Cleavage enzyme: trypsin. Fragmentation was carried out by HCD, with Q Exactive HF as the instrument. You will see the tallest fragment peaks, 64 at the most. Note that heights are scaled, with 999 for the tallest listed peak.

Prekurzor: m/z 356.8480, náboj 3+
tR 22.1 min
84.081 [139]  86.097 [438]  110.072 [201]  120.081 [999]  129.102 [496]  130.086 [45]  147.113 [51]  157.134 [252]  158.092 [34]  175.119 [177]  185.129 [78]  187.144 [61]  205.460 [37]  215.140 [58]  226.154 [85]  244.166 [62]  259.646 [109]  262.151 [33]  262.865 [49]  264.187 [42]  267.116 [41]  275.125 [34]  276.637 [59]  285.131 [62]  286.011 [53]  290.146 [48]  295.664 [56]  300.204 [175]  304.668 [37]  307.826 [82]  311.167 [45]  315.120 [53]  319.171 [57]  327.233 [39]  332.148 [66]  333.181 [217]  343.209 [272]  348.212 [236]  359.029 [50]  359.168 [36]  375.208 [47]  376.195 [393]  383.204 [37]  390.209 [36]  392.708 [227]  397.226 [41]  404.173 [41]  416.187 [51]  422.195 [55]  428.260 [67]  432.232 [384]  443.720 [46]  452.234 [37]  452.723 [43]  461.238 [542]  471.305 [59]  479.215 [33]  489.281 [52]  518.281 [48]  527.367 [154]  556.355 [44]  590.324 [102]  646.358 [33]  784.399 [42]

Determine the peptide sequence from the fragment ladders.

Precursor record: m/z 356.8480 | charge 3+ | neutral mass 1067.522 Da.

Start at 19.018 (water plus a proton) and follow the y series from the C-terminus:
y1 175.119: +156.101 = R
y2 262.151: +87.032 = S
y3 319.171: +57.020 = G
y4 376.195: +57.024 = G
y5 489.281: +113.086 = L/I
y6 590.324: +101.043 = T
y7 784.399: +194.075 = H(+57.02)
Gap between the last y ion and the whole peptide (MH+): 284.13 = a gap consistent with F + H

b series from the N-terminal end, starting value H+ (1.007):
b2 285.131: +284.124 = a gap consistent with F + H
b3 479.215: +194.084 = H(+57.02)

So far the sequence reads (284.124 Da)H[+57.0215]TLGGSR, with masses in place of the unread parts. L = Leu or Ile.

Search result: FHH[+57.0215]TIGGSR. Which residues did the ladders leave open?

The gap of 284.124 is FH, calculated 284.127.
Peptide mass: 1067.526 Da (calculated).

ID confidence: fairly confident
Assigned peaks: 86.097 is Imm-L/I; 110.072 is Imm-H; 120.081 is Imm-F; 158.092 is y1-NH3; 175.119 is y1; 187.144 is internal-TI-CO; 215.140 is internal-TI; 262.151 is y2; 285.131 is b2; 295.664 is y6++; 307.826 is y8+++; 319.171 is y3; 332.148 is internal-HH[+57.0215]; 359.168 is y4-NH3; 376.195 is y4; 392.708 is y7++; 452.234 is y8-H2O++; 452.723 is y8-NH3++; 461.238 is y8++; 479.215 is b3; 489.281 is y5; 590.324 is y6; 784.399 is y7